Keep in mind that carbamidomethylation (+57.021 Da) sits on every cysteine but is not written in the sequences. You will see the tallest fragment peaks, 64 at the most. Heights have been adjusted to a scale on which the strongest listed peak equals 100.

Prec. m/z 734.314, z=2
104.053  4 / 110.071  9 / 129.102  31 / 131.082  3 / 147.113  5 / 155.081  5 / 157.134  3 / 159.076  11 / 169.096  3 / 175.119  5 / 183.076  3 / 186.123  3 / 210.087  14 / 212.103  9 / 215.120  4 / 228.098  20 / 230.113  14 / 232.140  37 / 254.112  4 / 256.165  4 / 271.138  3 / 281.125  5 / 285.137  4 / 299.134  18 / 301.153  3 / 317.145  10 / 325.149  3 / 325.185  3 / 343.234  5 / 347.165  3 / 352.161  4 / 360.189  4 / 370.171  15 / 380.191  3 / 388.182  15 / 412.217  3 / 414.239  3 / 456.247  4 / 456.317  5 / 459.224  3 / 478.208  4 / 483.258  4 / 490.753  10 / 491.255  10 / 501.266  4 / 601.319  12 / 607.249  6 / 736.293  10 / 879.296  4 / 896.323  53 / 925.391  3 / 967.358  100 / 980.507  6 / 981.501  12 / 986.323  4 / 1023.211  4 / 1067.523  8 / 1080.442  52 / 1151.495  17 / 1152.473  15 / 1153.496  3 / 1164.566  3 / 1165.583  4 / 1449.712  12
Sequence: ASSAALACEEMDGR 99%
PTMs: only the fixed ones
Intensity explained: 61%
Cleavages seen: 11 of 13
From protein: RRM domain-containing protein (NEMVEDRAFT_v1g163860, A7RXI1)
Position in protein: 68-81
Organism: Nematostella vectensis
Observed mass: 1466.613 Da
Residues the ladder does not order: A1-S2, S3-A4
Peak annotations: 175.12 (y1) | 232.14 (y2) | 347.17 (y3) | 478.21 (y4) | 607.25 (y5) | 736.29 (y6) | 896.32 (y7) | 967.36 (y8) | 1080.44 (y9) | 159.08 (b2) | 317.15 (b4) | 388.18 (b5) | 501.27 (b6) | 879.30 (y7-NH3) | 228.10 (b3-H2O) | 299.13 (b4-H2O) | 370.17 (b5-H2O) | 483.26 (b6-H2O) | 131.08 (a2) | 360.19 (a5) | 212.10 (int. SAA-H2O) | 230.11 (int. SAA) | 256.17 (int. AAL) | 104.05 (immonium M)

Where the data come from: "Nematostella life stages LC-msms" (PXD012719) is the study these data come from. The sample was prepared from Nematostella vectensis. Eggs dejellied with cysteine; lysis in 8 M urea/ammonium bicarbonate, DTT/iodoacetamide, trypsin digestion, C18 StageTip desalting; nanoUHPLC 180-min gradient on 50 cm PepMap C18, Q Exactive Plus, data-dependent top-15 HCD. The sample was digested using trypsin. Multiply charged fragments may be listed at their singly charged m/z, since the data were charge-deconvoluted.